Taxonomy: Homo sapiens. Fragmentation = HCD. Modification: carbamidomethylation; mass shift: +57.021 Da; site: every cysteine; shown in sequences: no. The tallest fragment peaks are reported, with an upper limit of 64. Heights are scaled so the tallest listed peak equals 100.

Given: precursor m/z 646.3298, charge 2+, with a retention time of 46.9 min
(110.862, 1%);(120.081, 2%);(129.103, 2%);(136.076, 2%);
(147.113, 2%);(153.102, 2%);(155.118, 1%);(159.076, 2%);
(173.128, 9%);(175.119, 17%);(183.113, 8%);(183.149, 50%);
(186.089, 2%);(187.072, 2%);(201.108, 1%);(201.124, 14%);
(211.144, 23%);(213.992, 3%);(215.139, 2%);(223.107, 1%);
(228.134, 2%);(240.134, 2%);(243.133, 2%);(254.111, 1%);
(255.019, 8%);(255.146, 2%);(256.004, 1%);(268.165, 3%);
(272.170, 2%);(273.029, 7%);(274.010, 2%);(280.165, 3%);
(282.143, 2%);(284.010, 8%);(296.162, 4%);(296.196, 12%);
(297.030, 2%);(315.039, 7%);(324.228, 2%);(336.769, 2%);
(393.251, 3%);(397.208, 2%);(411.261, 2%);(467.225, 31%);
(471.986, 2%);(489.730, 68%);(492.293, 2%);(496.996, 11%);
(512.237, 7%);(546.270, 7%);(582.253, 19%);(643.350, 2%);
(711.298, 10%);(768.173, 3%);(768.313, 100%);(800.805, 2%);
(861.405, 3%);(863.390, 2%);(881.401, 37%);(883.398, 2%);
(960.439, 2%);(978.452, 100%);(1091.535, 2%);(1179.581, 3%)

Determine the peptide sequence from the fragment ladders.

The neutral mass of the precursor (m/z 646.3298, 2+) is 1290.645 Da.

In the y series, reading runs from the C-terminus and begins at water plus a proton (19.018):
y1 175.119: +156.101 = R
y3 467.225: +292.106 = a gap, perhaps E + Y
y4 582.253: +115.028 = D
y5 711.298: +129.045 = E
y6 768.313: +57.015 = G
y7 881.401: +113.088 = L/I
y8 978.452: +97.051 = P
y9 1091.535: +113.083 = L/I
What remains between the final y ion and the whole peptide (MH+)? 200.12 = a gap, perhaps L/I + S, or T + V

We read the b series from the N-terminus, starting from a proton (1.007):
b2 201.124: +200.117 = a gap, perhaps L/I + S, or T + V
b4 411.261: +210.137 = a gap, perhaps L/I + P

That gives <200.117>LPLGED<292.106>R; these steps do not settle the rest. Mass does not tell L from I, so L stands for either.

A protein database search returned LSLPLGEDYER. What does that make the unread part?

200.117: LS, 200.116 by calculation
292.106: YE, 292.106 by calculation
The peptide's calculated mass is 1290.646 Da.

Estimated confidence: 99%
Ion assignments: 136.076 is imm Y | 159.076 is internal GE-CO | 173.128 is a2 | 175.119 is y1 | 183.113 is b2-H2O | 183.149 is internal LP-CO | 187.072 is internal GE | 201.124 is b2 | 211.144 is internal LP | 268.165 is internal PLG | 296.196 is b3-H2O | 324.228 is internal LPL | 393.251 is b4-H2O | 397.208 is internal PLGE | 411.261 is b4 | 467.225 is y3 | 489.730 is y8^2 | 512.237 is internal PLGED | 546.270 is y9^2 | 582.253 is y4 | 711.298 is y5 | 768.313 is y6 | 863.390 is y7-H2O | 881.401 is y7 | 960.439 is y8-H2O | 978.452 is y8 | 1091.535 is y9